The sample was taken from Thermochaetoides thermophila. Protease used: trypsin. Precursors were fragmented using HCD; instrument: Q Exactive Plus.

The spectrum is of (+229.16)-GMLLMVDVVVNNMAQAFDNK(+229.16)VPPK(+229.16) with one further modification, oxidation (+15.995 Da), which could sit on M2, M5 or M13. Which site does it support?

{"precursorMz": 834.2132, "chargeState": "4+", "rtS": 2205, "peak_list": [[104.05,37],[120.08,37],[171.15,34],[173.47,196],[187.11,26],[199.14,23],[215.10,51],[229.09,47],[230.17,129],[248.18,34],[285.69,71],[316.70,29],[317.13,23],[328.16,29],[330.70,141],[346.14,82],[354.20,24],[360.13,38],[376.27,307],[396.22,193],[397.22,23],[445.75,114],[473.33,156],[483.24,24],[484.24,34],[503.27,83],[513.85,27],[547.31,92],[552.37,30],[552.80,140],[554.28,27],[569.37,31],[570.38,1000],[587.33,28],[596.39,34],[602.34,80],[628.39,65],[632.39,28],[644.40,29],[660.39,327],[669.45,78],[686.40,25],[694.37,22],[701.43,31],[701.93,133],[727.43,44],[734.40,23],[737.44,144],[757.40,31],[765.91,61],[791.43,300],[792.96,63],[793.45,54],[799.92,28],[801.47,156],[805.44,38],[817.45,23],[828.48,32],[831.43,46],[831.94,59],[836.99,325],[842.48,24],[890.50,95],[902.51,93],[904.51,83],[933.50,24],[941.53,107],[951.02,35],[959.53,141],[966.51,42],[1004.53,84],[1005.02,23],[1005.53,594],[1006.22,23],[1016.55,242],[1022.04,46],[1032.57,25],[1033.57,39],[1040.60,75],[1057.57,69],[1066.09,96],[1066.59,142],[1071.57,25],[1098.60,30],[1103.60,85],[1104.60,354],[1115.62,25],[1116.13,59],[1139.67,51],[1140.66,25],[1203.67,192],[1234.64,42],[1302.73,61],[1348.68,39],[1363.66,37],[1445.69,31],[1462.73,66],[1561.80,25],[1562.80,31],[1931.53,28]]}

(+229.16)-GM(+15.99)LLMVDVVVNNMAQAFDNK(+229.16)VPPK(+229.16), modified at M2. The ions b3 at 547.31 and b4 at 660.39 fit M2 and not M5. Checked against b4 at 660.39, b7 at 1005.53 and b8 at 1104.60: M2 fits, no fit for M13.

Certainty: 99%
Assigned peaks: imm. M at 104.05; imm. F at 120.08; VV-CO internal at 171.15; VD-CO internal at 187.11; VV internal at 199.14; VD internal at 215.10; NN internal at 229.09; whole tag at 230.17; y3²⁺ at 285.69; NMA internal at 317.13; VNN internal at 328.16; MVD internal at 346.14; NNM internal at 360.13; y1 at 376.27; y2 at 473.33; y5²⁺ at 513.85; b3 at 547.31; y3-H2O at 552.37; y3 at 570.38; DNK(+229.16) internal at 587.33; b4-CH4SO at 596.39; y7²⁺ at 628.39; a4 at 632.39; b4 at 660.39; y4 at 669.45; DNK(+229.16)V internal at 686.40; y8²⁺ at 701.93; b5-CH4SO at 727.43; FDNK(+229.16) internal at 734.40; y9²⁺ at 737.44; b5 at 791.43; y10-NH3²⁺ at 792.96; y10²⁺ at 801.47; y11-NH3²⁺ at 828.48; y11²⁺ at 836.99; b6 at 890.50; y12²⁺ at 902.51; b7-CH4SO at 941.53; y13-NH3²⁺ at 951.02; y13²⁺ at 959.53; b7 at 1005.53; y14²⁺ at 1016.55; b8-CH4SO at 1040.60; y15-NH3²⁺ at 1057.57; y15²⁺ at 1066.09; y15²⁺ M+1 at 1066.59; b8 at 1104.60; y16²⁺ at 1115.62; y16²⁺ M+1 at 1116.13; b9-CH4SO at 1139.67; b9 at 1203.67; b10 at 1302.73